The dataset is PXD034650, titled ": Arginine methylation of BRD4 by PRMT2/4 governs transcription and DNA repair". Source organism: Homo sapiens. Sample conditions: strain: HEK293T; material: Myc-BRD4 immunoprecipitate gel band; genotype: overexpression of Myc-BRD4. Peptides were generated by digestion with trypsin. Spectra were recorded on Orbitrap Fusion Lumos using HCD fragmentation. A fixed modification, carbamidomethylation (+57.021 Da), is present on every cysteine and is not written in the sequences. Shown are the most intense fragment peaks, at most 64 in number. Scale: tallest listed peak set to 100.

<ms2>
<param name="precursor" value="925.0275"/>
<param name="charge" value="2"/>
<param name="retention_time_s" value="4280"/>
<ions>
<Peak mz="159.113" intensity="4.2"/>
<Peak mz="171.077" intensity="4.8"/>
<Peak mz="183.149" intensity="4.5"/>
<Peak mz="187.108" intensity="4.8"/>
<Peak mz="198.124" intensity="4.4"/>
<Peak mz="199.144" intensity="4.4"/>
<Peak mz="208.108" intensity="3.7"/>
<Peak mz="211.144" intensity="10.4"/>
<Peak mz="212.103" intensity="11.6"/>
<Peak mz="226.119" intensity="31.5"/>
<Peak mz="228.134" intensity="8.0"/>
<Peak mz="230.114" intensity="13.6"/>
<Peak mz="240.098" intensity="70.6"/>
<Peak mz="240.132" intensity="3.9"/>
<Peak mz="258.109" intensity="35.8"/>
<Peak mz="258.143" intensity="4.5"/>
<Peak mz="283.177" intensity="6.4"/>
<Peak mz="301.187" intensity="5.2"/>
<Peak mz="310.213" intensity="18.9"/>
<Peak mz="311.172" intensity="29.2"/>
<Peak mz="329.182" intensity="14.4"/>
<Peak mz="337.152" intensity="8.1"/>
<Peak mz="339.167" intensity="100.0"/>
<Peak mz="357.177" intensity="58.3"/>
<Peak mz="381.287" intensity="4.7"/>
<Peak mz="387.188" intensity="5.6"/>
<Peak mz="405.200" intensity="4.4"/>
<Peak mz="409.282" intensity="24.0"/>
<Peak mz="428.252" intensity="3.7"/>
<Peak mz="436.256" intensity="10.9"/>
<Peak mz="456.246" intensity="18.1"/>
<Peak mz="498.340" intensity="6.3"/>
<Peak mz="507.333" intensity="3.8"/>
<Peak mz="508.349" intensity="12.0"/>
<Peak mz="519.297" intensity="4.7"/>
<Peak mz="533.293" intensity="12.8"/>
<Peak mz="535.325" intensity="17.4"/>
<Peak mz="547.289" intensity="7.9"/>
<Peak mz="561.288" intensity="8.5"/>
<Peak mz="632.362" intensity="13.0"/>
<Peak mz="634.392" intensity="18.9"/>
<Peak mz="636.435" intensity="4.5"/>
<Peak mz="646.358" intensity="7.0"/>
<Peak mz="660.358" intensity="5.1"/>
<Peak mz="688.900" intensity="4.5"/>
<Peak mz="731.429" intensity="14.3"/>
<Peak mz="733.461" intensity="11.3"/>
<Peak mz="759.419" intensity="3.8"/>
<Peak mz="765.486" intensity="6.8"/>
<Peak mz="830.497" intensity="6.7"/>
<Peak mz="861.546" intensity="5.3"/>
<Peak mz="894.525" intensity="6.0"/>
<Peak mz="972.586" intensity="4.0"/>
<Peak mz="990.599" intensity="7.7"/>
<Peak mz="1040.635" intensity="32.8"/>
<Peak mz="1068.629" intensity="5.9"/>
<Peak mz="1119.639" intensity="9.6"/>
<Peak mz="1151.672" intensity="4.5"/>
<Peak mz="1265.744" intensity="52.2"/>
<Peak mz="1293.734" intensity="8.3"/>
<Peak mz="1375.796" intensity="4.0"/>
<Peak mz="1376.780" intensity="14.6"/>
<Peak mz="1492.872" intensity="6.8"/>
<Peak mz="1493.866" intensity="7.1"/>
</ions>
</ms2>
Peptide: [Formyl]-AASVVQPQPLVVVKEEK 85%
Modifications: formylation on the N-terminus | Elemental formula: C83H141N21O26 | Precursor mass error: +2.6 ppm | Protein: Bromodomain-containing protein 4 (BRD4, O60885) | Taxon: Homo sapiens | Residues the ladder does not order: A1-A2, P7-Q8, P9-L10, E15-K17
Fragment ions:
405.200,y3
533.293,y4
632.362,y5
731.429,y6
830.497,y7
1040.635,y9
1265.744,y11
1492.872,y13
171.077,b2
258.109,b3
357.177,b4
456.246,b5
258.143,y2-18
387.188,y3-18
1151.672,y10-17
1375.796,y12-18
1376.780,y12-17
688.900,y12-17(2+)
240.098,b3-18
339.167,b4-18
230.114,a3
329.182,a4
428.252,a5
159.113,int(SV-28)
183.149,int(PL-28)
187.108,int(SV)
198.124,int(QP-28)
199.144,int(VV)
211.144,int(PL)
226.119,int(QP)
228.134,int(VQ)
310.213,int(PLV)
409.282,int(PLVV)
436.256,int(PQPL)
508.349,int(PLVVV)
535.325,int(PQPLV)
634.392,int(PQPLVV)
1493.866,y13+i